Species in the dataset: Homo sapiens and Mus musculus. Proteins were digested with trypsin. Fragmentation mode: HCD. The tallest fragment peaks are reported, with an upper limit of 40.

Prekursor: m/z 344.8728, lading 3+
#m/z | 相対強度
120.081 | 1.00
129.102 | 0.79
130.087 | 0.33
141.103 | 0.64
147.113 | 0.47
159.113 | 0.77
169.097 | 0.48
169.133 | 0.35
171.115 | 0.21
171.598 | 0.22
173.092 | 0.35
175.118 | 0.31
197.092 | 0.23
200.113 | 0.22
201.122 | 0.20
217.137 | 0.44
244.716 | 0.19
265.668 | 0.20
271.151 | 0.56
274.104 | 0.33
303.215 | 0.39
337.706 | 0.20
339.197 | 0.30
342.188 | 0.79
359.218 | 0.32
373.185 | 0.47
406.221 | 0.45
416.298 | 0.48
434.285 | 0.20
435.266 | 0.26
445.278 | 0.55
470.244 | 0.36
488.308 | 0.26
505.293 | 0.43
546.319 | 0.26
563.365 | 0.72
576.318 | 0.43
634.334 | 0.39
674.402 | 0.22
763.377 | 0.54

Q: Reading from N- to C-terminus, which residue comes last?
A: Lysine [K].

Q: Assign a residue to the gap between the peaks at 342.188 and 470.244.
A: With a residue mass of 128.059, glutamine (Q) matches the gap of 128.056.

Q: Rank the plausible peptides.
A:
* [+43.0058]-RAAQFLRK - good

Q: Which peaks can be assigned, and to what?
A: 120.08 Imm-F; 129.10 y1-18; 130.09 y1-17; 147.11 y1; 171.60 b3(2+); 200.11 b1; 271.15 b2; 303.22 y2; 337.71 y5-17(2+); 339.20 prec-17(3+); 342.19 b3; 416.30 y3; 470.24 b4; 563.37 y4; 674.40 y5-17

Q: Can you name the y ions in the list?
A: y1, y2, y3 and y4.